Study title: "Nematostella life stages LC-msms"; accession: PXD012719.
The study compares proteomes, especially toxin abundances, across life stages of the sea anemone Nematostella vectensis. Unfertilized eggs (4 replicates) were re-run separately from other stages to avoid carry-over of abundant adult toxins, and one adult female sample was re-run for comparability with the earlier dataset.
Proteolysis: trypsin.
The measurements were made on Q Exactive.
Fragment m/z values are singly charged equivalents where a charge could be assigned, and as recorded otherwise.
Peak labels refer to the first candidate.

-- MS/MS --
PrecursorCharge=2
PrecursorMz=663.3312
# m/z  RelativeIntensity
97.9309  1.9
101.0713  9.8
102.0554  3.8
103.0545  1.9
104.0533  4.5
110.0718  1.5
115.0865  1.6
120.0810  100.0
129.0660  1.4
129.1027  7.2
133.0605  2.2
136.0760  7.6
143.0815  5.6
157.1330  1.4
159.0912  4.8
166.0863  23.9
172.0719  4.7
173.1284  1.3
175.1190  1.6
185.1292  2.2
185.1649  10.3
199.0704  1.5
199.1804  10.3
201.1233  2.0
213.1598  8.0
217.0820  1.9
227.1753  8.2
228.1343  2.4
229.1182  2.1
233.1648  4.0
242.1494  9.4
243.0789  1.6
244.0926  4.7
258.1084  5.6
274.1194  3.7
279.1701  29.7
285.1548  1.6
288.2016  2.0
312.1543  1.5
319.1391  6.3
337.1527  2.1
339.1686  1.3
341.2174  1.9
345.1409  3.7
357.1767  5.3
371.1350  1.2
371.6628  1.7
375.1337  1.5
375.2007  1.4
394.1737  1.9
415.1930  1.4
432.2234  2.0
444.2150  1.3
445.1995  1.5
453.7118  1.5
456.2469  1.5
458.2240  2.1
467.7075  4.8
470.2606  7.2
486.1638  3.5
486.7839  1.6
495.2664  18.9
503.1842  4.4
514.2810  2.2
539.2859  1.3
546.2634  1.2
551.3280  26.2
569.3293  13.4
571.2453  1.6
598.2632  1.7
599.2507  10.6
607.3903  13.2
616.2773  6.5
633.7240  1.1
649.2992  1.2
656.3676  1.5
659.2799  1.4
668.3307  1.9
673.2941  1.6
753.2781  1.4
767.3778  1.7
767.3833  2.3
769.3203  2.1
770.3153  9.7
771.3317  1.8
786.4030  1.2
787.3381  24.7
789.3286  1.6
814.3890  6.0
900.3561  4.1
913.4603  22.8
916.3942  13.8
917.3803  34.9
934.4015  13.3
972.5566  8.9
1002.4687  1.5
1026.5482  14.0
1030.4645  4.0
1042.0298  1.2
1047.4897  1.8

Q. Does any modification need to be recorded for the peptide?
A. No, there is none to report.

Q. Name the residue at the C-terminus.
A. F = phenylalanine.

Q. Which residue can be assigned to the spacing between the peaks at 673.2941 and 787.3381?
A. Gap: 114.0440 | Match: asparagine (N) | Residue mass: 114.0429

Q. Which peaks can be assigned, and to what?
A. 166.0863 = y1, 279.1701 = y2, 503.1842 = b4, 616.2773 = b5, 673.2941 = b6, 787.3381 = b7, 934.4015 = b8, 1047.4897 = b9, 243.0789 = b2-NH3, 371.1350 = b3-H2O, 486.1638 = b4-NH3, 598.2632 = b5-H2O, 599.2507 = b5-NH3, 769.3203 = b7-H2O, 770.3153 = b7-NH3, 916.3942 = b8-H2O, 917.3803 = b8-NH3, 1030.4645 = b9-NH3, 101.0713 = a1, 172.0719 = int. GN, 199.1804 = int. LL-CO, 227.1753 = int. LL, 228.1343 = int. NI, 244.0926 = int. EN, 285.1548 = int. NIG, 319.1391 = int. GNF, 357.1767 = int. ENI, 375.1337 = int. MEN, 375.2007 = int. NFL, 432.2234 = int. IGNF, 102.0554 = imm E, 104.0533 = imm M, 120.0810 = imm F

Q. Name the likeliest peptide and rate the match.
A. QMENIGNFLLF (99%)